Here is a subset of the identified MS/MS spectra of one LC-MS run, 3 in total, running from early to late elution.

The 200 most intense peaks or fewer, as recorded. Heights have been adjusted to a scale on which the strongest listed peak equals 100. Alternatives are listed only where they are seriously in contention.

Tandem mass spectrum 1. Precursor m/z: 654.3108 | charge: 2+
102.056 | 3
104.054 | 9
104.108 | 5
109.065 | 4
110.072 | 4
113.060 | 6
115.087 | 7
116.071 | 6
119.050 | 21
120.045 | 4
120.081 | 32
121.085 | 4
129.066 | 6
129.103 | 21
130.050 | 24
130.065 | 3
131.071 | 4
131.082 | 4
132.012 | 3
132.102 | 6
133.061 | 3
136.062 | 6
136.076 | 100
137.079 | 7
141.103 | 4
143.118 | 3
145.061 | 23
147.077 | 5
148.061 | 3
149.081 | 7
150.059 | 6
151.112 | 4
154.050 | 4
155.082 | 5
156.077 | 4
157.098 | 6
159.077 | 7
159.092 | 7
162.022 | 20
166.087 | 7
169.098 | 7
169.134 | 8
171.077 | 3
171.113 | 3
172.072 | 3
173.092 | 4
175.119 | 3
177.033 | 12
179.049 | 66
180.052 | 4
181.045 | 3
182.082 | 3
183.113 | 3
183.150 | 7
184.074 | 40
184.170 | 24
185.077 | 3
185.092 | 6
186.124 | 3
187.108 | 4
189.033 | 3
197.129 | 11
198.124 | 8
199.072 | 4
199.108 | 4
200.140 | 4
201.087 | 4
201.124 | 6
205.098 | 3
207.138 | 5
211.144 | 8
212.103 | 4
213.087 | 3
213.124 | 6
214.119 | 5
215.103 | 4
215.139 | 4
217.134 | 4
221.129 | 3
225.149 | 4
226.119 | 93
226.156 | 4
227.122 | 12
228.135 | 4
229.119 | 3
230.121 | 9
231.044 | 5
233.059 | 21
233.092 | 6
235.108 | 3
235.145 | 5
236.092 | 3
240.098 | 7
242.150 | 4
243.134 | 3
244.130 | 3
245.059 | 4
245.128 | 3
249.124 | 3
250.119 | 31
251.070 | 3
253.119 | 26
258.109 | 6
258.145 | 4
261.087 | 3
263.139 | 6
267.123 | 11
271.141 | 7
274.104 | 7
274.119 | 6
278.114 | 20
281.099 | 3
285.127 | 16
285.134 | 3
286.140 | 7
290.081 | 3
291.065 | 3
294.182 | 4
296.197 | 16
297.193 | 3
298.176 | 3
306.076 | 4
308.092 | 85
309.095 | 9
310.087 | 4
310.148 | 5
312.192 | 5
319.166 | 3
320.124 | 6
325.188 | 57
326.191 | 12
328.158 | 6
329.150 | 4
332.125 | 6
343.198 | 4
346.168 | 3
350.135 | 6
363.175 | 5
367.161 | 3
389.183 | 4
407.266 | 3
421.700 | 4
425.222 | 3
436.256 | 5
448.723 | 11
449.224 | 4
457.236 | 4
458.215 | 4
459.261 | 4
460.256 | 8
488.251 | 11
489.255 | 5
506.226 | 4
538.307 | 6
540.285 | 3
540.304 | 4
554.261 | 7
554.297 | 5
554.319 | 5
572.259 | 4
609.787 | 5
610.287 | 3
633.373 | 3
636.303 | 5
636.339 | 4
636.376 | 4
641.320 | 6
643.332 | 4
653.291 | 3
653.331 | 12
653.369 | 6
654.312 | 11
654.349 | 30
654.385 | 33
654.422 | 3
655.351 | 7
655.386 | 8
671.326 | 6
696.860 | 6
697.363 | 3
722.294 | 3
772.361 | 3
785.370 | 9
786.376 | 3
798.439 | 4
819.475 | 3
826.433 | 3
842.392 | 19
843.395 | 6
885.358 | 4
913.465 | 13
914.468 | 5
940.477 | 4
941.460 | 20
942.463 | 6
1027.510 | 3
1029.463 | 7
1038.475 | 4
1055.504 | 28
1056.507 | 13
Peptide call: DWRNVNGVNYA [0.99]
Peak identities: immonium Y 136.08; immonium Y isotope 137.08; immonium W 159.09; y2-H2O 235.11; y2 253.12; a2 274.12; y3-NH3 350.14; y3 367.16; b7 2+ 421.70; b3 458.22; y5-NH3 506.23; b4 572.26; b10 2+ 609.79; b10 2+ isotope 610.29; a5 643.33; prec 2+ 654.31; b5 671.33; b6 785.37; b6 isotope 786.38; b7 842.39; b7 isotope 843.40; a8 913.47; a8 isotope 914.47; b8 941.46; b8 isotope 942.46; a9 1027.51; b9-NH3 1038.48; b9 1055.50; b9 isotope 1056.51

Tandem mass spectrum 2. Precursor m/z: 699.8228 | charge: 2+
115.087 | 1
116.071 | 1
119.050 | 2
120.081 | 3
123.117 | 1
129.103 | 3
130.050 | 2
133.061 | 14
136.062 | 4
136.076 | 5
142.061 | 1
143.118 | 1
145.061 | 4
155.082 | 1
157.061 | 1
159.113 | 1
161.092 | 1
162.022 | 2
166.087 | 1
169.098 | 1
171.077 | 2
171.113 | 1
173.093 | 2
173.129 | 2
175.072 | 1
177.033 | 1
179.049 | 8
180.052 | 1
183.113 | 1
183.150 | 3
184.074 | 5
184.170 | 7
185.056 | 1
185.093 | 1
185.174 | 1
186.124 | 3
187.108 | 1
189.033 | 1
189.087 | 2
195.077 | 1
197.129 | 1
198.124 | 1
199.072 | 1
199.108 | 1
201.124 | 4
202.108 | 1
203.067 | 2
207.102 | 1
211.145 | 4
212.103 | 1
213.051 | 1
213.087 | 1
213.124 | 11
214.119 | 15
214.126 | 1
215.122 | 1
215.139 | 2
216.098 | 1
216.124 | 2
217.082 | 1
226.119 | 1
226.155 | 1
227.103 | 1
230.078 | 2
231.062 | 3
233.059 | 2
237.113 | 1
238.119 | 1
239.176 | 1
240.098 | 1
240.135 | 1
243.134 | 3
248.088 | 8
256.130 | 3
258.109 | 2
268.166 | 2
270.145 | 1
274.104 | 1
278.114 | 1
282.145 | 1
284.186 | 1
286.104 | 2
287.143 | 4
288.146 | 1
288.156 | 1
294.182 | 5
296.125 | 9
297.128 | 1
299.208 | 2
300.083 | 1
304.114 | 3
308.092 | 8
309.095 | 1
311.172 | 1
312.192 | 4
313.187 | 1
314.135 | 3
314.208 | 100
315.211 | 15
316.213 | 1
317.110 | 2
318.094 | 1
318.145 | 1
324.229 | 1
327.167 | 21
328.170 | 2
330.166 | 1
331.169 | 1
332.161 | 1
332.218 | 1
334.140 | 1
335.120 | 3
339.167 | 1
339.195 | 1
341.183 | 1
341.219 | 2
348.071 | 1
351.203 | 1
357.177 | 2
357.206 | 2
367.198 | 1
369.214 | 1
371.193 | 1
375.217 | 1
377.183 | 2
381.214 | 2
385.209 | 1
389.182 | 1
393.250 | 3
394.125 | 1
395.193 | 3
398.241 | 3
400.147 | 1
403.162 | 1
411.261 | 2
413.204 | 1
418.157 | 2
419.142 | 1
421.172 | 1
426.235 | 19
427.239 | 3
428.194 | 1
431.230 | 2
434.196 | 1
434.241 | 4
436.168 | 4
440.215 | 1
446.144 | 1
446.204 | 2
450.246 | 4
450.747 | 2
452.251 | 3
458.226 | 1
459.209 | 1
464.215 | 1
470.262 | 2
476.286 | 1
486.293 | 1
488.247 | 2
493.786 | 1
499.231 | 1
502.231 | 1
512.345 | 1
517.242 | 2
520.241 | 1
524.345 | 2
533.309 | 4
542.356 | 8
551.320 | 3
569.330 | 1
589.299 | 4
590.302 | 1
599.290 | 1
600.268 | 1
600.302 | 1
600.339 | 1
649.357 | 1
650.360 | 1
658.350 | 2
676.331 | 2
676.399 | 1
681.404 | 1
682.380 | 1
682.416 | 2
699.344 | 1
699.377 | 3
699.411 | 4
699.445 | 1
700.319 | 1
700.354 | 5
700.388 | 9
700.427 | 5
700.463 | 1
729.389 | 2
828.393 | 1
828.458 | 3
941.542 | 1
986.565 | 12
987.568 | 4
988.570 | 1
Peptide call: [+42.0106]-AVNVYSTSVTSDN [0.99]
Peak identities: y1 133.06; immonium Y 136.08; b2 213.12; b2 isotope 214.13; y2-H2O 230.08; y2-NH3 231.06; y2 248.09; internal TSV-H2O 270.15; internal TSD-H2O 286.10; internal TSV 288.16; internal TSD 304.11; internal VNV 313.19; y3-H2O 317.11; y3-NH3 318.09; b3 327.17; b3 isotope 328.17; y3 335.12; internal NVY 377.18; a4 398.24; y4-H2O 418.16; y4-NH3 419.14; b4 426.24; b4 isotope 427.24; y4 436.17; internal NVYS 464.22; b5 589.30; b5 isotope 590.30; b6 676.33

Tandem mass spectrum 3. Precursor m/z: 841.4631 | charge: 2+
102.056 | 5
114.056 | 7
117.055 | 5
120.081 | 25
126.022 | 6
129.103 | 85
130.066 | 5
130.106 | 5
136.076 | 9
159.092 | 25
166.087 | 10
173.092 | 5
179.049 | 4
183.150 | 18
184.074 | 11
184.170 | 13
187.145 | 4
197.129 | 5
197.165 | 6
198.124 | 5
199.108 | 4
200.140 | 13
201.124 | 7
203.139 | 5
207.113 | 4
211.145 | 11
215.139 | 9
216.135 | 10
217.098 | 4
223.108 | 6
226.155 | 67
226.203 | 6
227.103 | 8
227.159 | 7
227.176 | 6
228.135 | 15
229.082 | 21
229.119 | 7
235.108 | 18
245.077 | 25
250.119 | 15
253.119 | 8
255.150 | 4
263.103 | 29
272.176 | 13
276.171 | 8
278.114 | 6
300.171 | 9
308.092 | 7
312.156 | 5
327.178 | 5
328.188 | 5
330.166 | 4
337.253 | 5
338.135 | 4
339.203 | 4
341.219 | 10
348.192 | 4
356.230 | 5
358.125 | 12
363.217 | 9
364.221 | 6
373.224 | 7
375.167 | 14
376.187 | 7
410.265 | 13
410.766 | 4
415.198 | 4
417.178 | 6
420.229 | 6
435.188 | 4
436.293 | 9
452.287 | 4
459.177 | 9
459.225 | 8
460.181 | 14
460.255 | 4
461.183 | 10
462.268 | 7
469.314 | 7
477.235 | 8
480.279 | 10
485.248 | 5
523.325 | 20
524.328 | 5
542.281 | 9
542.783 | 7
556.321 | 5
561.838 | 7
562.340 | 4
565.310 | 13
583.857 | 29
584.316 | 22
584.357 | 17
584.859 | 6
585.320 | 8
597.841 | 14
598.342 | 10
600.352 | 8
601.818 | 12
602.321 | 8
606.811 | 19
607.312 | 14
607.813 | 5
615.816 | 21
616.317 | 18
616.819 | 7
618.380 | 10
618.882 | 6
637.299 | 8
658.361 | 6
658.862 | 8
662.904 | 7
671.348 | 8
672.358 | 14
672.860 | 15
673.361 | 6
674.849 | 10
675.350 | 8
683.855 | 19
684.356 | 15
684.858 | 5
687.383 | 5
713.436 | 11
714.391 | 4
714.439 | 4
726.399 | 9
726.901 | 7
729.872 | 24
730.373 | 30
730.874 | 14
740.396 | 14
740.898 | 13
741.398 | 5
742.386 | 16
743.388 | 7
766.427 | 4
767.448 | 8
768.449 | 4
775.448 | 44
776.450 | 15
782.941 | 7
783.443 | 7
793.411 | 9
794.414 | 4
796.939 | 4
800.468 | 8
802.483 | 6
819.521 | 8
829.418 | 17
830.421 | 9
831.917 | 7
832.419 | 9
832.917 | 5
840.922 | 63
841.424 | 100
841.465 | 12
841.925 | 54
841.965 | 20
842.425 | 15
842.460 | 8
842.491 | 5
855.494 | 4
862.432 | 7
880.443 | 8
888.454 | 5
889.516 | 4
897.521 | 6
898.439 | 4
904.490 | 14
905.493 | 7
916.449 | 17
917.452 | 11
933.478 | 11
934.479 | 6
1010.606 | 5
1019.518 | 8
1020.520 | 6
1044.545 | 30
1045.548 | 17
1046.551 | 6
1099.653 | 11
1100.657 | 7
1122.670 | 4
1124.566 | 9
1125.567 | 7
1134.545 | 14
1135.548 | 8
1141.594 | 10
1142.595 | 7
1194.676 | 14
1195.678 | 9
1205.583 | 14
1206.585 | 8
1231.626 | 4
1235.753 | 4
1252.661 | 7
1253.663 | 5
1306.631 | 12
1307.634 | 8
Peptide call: [+42.0106]-ADEPKPISPFKNLLA [0.90]
Peak identities: immonium E 102.06; b1 114.06; immonium F 120.08; y2 203.14; b2 229.08; b3 358.13; y12 2+ 662.90; b12-H2O 2+ 674.85; b12-H2O 2+ isotope 675.35; b12 2+ 683.86; b12 2+ isotope 684.36; b12 2+ 2nd isotope 684.86; b13 2+ 740.40; b13 2+ isotope 740.90; b13 2+ 2nd isotope 741.40; b7 793.41; b7 isotope 794.41; b14 2+ 796.94; y7 802.48; prec 2+ 841.47; prec 2+ isotope 841.97; prec 2+ 2nd isotope 842.46; b8-H2O 862.43; b8 880.44; y8 889.52; y10 1099.65; y10 isotope 1100.66; b10 1124.57; b10 isotope 1125.57; b11 1252.66; b11 isotope 1253.66
Further peaks fit a co-eluting peptide: FDITADDEPLGRVSF/2 at m/z 841.41, with y1 166.09; y2 253.12; b2 263.10; b3 376.19; b4 477.24; y5 565.31; y7 775.45; y8 904.49; y9 1019.52; y10 1134.55; y11 1205.58; y12 1306.63

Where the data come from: The biological source of the sample is Mus musculus. Peptidome map of seven metabolically active mouse tissues (liver, muscle, ileum, brain, pancreas, epididymal and subcutaneous fat) from four diabetes-research mouse groups: leptin receptor-deficient db/db versus db/+ on C57BL/KS, and C57BL/6J on low-fat versus high-fat diet, with 12 animals per group. The data were used to train a machine learning model that ranks candidate bioactive peptides, some of which were then tested for function. There was no protease digestion in this experiment. Fragmented by HCD.